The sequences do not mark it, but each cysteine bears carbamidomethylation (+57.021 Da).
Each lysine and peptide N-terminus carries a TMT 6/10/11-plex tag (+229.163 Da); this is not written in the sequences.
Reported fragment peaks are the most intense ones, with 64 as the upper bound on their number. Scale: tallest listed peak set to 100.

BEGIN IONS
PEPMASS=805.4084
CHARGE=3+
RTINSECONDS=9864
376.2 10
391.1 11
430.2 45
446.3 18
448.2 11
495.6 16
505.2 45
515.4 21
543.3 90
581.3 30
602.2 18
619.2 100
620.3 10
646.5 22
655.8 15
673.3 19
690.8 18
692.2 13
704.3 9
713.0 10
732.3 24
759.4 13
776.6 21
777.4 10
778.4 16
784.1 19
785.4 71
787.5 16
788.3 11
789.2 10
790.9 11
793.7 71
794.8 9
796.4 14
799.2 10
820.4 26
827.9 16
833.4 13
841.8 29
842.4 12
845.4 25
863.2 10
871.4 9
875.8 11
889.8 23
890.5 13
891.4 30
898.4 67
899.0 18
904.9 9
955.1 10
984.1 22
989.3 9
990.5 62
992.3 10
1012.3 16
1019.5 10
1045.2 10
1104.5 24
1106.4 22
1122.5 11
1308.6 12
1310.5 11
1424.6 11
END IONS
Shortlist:
  GDSALFAVNGFNM(ox)LINGGSER	high
Mass error: +5.6 ppm
Share of listed intensity explained: 52%
Species: Homo sapiens
Peak annotations: y6 = 619.2; b13++ = 785.4; b15++ = 898.4; b8 = 990.5; y5 = 505.2; b7 = 891.4; b10++ = 581.3; b6 = 820.4; y8 = 845.4; b9 = 1104.5; y7 = 732.3; b17++ = 984.1; y10 = 1106.4; b13-H2O++ = 776.6; b5 = 673.3; y6-NH3 = 602.2; y12++ = 655.8; b14++ = 842.4; b11 = 1308.6; y12 = 1310.5; y13 = 1424.6; y3 = 391.1; y4 = 448.2; y13++ = 713.0; y6 isotope = 620.3; y9 = 992.3; y16++ = 871.4

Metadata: This sample is of Homo sapiens origin. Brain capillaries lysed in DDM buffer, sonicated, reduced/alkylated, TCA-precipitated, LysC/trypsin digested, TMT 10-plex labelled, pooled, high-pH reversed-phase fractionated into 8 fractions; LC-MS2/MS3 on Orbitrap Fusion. Proteins were cut into peptides with trypsin. Fragmentation was carried out by CID, with Orbitrap Fusion as the instrument. Expect fragment mass errors of up to 0.5 m/z.